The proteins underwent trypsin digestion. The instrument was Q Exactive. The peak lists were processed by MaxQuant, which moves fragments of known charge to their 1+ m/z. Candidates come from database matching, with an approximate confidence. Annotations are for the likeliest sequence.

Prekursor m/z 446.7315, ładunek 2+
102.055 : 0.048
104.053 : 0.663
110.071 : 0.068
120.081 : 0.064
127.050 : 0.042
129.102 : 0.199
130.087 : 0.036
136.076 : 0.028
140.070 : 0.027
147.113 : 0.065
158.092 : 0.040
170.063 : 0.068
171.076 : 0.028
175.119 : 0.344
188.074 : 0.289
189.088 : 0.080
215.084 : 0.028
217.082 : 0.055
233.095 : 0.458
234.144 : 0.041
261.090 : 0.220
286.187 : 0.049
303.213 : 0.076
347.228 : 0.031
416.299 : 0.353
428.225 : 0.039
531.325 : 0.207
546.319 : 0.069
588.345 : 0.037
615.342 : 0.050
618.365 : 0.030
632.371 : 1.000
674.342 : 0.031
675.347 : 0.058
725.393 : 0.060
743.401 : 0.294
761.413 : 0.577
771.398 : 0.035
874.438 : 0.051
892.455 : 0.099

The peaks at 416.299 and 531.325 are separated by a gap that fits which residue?
The spacing comes out at 115.026. That corresponds to aspartate (D), residue mass 115.027.

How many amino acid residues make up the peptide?
7 amino acid residues.

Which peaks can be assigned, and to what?
y1 175.119
y2 303.213
y3 416.299
y4 531.325
y5 632.371
y6 761.413
b2 261.090
y1-NH3 158.092
y2-NH3 286.187
y5-NH3 615.342
y6-H2O 743.401
a2 233.095
precursor 892.455
internal TD-CO 189.088
internal TD 217.082
E immonium 102.055
M immonium 104.053

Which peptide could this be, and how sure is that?
METDIKR 99%

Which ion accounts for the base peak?
m/z 632.371 is labelled y5, which refers to the last 5 residues (TDIKR), charge 1+.

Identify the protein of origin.
Protein LLP homolog (LLPH, Q9BRT6), residues 75 to 81.